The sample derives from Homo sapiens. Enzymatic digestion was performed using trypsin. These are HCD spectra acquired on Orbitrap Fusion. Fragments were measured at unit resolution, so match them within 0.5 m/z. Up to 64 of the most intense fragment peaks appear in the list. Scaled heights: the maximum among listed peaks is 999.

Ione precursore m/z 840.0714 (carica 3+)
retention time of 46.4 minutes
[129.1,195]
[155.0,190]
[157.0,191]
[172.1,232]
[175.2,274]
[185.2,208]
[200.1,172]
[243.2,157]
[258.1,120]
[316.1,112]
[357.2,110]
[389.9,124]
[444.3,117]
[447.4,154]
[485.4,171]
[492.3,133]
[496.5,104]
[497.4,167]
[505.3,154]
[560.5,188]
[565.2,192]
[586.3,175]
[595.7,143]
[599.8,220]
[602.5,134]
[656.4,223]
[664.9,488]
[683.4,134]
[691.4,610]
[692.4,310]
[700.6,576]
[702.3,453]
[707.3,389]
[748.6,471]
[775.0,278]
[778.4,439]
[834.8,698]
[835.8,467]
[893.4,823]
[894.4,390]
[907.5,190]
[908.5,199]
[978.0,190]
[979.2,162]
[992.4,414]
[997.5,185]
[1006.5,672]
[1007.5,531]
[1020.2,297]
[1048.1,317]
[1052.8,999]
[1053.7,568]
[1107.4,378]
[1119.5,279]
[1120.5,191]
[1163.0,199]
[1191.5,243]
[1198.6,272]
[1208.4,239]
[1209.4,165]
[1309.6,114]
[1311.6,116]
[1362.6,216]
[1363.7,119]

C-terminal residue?
That is arginine (R).

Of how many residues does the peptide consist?
Length: 24 residues.

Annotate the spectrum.
175.2 y1 +R, 707.3 y6, 778.4 y7 +A, 389.9 y7++, 893.4 y8 +D, 1006.5 y9 +L, 1119.5 y10 +L, 560.5 y10++, 1362.6 y13 +GDA, 1163.0 y22++, 1191.5 y23++ +G, 565.2 b5, 505.3 b10++, 664.9 b13++ +FGD, 700.6 b14++ +A, 157.0 y1-H2O, 992.4 b10-NH3, 691.4 b14-H2O++, 894.4 y8 iso1, 1007.5 y9 iso1, 1120.5 y10 iso1, 1363.7 y13 iso1

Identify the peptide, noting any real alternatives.
1. HGKELGGESNFGDALLDAGESMKR	99%

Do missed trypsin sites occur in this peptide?
2, C-terminal to K3 and K23.

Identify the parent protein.
Endophilin-A2 (SH3GL1, Q99961), residues 100 to 123.

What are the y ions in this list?
y1, y6, y7, y8, y9, y10, y13, y22 and y23.

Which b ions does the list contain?
b5, b10, b13 and b14.